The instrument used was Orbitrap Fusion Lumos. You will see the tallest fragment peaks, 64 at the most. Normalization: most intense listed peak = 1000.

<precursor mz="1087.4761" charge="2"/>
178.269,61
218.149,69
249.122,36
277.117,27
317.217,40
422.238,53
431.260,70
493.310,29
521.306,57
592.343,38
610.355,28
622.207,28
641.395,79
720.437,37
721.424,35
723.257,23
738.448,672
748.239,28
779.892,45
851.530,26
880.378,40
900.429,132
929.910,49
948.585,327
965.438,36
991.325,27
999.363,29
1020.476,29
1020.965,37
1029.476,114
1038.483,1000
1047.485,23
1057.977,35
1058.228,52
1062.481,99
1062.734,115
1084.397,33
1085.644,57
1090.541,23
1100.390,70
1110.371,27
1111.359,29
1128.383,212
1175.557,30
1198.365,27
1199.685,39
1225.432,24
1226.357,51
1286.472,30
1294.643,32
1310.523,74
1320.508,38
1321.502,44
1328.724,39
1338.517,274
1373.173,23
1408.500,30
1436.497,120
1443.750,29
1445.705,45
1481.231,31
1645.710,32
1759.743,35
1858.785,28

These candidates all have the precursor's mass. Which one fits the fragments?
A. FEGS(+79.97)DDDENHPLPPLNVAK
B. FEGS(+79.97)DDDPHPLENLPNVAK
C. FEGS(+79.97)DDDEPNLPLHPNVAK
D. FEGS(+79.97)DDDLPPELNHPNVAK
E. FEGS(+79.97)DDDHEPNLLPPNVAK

A (FEGS(+79.97)DDDENHPLPPLNVAK).

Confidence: 99%
Fragment annotation: 1038.483: p-H3PO4²⁺ | 738.448: y7 | 948.585: y9 | 1338.517: b12-H3PO4 | 1128.383: b10-H3PO4 | 900.429: y17-H3PO4²⁺ | 1436.497: b12 | 641.395: y6 | 431.260: y4 | 218.149: y2 | 521.306: int. PPLNV | 1085.644: y10 | 422.238: int. PPLN | 1226.357: b10 | 929.910: b17-H3PO4²⁺ | 779.892: y14²⁺ | 317.217: y3 | 880.378: b16-H3PO4²⁺ | 1328.724: y12 | 1199.685: y11 | 592.343: int. PPLNVA | 965.438: b18-H3PO4²⁺ | 249.122: a2 | 721.424: y7-NH3 | 1759.743: b16-H3PO4 | 1645.710: b15-H3PO4 | 1408.500: a12 | 1443.750: y13 | 748.239: b7-H3PO4 | 991.325: b9-H3PO4 | 1198.365: a10 | 277.117: b2 | 851.530: y8 | 1225.432: b11-H3PO4